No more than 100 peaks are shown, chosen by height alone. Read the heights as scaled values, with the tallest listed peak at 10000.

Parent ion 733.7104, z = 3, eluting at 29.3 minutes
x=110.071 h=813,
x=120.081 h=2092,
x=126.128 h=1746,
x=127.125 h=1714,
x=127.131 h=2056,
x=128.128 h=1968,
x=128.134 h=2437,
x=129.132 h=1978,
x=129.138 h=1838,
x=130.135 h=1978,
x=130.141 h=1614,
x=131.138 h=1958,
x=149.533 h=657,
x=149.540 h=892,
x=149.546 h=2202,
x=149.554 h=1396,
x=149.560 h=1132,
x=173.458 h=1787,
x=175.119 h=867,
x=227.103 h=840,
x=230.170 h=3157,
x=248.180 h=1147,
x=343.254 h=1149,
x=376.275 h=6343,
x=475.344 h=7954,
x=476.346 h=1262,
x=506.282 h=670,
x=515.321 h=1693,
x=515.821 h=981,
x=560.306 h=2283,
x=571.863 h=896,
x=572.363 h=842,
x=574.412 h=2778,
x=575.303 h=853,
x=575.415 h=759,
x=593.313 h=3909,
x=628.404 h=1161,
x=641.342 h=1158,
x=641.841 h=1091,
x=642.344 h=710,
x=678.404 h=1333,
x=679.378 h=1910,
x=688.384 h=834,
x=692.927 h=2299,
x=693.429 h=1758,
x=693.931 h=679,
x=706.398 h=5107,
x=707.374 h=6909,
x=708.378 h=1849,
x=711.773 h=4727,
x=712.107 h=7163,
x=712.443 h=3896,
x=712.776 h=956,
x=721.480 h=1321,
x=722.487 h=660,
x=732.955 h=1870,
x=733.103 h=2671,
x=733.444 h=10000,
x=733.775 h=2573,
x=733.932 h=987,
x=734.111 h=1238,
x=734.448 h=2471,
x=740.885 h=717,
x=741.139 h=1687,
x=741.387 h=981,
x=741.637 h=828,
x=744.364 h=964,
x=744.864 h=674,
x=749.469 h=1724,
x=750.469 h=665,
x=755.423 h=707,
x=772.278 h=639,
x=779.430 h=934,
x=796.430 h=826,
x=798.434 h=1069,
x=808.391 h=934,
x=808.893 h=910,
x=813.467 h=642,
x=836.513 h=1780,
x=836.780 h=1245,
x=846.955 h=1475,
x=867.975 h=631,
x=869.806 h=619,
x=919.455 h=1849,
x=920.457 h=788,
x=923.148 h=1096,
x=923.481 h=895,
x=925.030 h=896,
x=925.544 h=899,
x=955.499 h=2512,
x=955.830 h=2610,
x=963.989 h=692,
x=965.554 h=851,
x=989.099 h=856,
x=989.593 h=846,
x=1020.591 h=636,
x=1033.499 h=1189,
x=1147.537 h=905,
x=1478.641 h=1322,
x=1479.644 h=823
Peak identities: 376.275 = y1+ | 475.344 = y2+ | 574.412 = y3+ | 721.480 = y4+ | 836.513 = y5+ | 965.554 = y6+ | 343.254 = b1+ | 560.306 = b3+ | 707.374 = b4+ | 919.455 = b6+ | 1033.499 = b7+ | 1147.537 = b8+ | 1478.641 = b11+ | 575.303 = y8-NH3++ | 679.378 = a4+ | 120.081 = immonium F | 230.170 = tag ion | 126.128 = reporter | 127.125 = reporter | 127.131 = reporter | 128.128 = reporter | 128.134 = reporter | 129.132 = reporter | 129.138 = reporter | 130.135 = reporter | 130.141 = reporter | 131.138 = reporter | 476.346 = y2+ 13C | 575.415 = y3+ 13C | 708.378 = b4+ 13C | 722.487 = y4+ 13C | 920.457 = b6+ 13C | 1479.644 = b11+ 13C
Peptide matches:
  [TMT6plex]-LGC[Carbamidomethyl]FPDNNSEDFVVK[TMT6plex] | 99%
Formula: C92[13C]8H153N21[15N]2O30S; Theoretical neutral mass: 2198.1084 Da; Precursor mass error: +0.5 ppm; Cleavages seen: 12 of 14; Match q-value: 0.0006; Source protein: Cilia- and flagella-associated protein 91 (CFAP91, Q7Z4T9); Protein positions: 378-392; Species: Homo sapiens; Stretches of unproven order: G2-C3, P5-D6

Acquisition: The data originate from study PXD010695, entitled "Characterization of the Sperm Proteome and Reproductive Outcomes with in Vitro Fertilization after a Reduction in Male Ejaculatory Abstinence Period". This one is from Homo sapiens. Sample details: material: sperm from semen; clinical group: normal. The protein sample was treated with trypsin for digestion. Fragmentation was carried out by HCD, with Orbitrap Fusion as the instrument.